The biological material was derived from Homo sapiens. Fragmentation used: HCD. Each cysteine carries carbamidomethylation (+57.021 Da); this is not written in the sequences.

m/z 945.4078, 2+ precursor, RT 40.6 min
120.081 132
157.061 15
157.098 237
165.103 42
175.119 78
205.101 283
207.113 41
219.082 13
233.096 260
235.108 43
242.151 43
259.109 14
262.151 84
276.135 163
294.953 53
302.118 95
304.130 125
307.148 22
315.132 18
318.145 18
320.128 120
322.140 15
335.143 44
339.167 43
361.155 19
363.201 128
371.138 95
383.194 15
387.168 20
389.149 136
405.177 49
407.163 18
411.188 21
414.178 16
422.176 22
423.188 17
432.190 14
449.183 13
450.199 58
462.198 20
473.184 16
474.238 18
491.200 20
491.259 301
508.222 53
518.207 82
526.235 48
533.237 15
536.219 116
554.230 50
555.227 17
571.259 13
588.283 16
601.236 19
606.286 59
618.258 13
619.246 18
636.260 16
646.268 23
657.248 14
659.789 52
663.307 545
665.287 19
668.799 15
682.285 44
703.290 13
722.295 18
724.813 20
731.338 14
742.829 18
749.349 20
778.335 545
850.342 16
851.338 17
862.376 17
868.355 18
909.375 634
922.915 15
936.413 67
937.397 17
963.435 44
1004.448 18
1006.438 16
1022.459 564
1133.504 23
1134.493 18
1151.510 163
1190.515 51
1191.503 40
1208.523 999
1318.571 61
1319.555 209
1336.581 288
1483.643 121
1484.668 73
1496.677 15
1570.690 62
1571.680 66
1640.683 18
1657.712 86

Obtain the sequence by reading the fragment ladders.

Precursor: m/z 945.4078; charge: 2+; neutral mass: 1888.801 Da.

y ladder, starting at 19.018 for water plus a proton, read from the C-terminus:
y1 175.119: +156.101 = R
y2 262.151: +87.032 = S
y3 363.201: +101.050 = T
y4 491.259: +128.058 = Q
y5 606.286: +115.027 = D
y6 663.307: +57.021 = G
y7 778.335: +115.028 = D
y8 909.375: +131.040 = M
y9 1022.459: +113.084 = L/I
y10 1151.510: +129.051 = E
y11 1208.523: +57.013 = G
y12 1336.581: +128.058 = Q
y13 1483.643: +147.062 = F
y14 1570.690: +87.047 = S
y15 1657.712: +87.022 = S
Spacing between the final y ion and MH+: 232.10 = tentatively M + T, order unknown

The b ladder begins at 1.007 (a proton) and is read from the N-terminus:
b2 233.096: +232.089 = tentatively M + T, order unknown
b3 320.128: +87.032 = S
b4 407.163: +87.035 = S
b5 554.230: +147.067 = F
b6 682.285: +128.055 = Q
b(n) 868.355: +186.070 = tentatively W, or A + D, or E + G, order unknown

Putting the steps together: {232.089}SSFQGELMDGDQTSR. This is not a full sequence. Read L as L or I.

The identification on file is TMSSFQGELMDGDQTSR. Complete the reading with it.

232.089 Da is TM, whose residues add up to 232.088.
Calculated mass 1888.793 Da; observed 1888.801 Da.

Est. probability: 0.99
Annotated peaks: 120.081 -> Imm-F; 175.119 -> y1+; 205.101 -> a2+; 207.113 -> internal SF-CO; 219.082 -> internal MS; 233.096 -> b2+; 235.108 -> internal SF; 262.151 -> y2+; 276.135 -> internal FQ; 302.118 -> b3-H2O+; 304.130 -> internal SSF-H2O; 315.132 -> internal QGE; 320.128 -> b3+; 322.140 -> internal SSF; 363.201 -> y3+; 389.149 -> b4-H2O+; 407.163 -> b4+; 450.199 -> internal SSFQ; 462.198 -> internal FQGE; 474.238 -> y4-NH3+; 491.259 -> y4+; 526.235 -> a5+; 536.219 -> b5-H2O+; 554.230 -> b5+; 606.286 -> y5+; 659.789 -> y12-H2O++; 663.307 -> y6+; 668.799 -> y12++; 682.285 -> b6+; 778.335 -> y7+; 850.342 -> b8-H2O+; 851.338 -> b8-H2O+ isotope; 868.355 -> b8+; 909.375 -> y8+; 963.435 -> b9-H2O+; 1004.448 -> y9-H2O+; 1022.459 -> y9+; 1133.504 -> y10-H2O+; 1151.510 -> y10+; 1190.515 -> y11-H2O+; 1191.503 -> y11-NH3+; 1208.523 -> y11+; 1318.571 -> y12-H2O+; 1319.555 -> y12-NH3+; 1336.581 -> y12+; 1483.643 -> y13+; 1570.690 -> y14+; 1571.680 -> y14+ isotope; 1640.683 -> y15-NH3+; 1657.712 -> y15+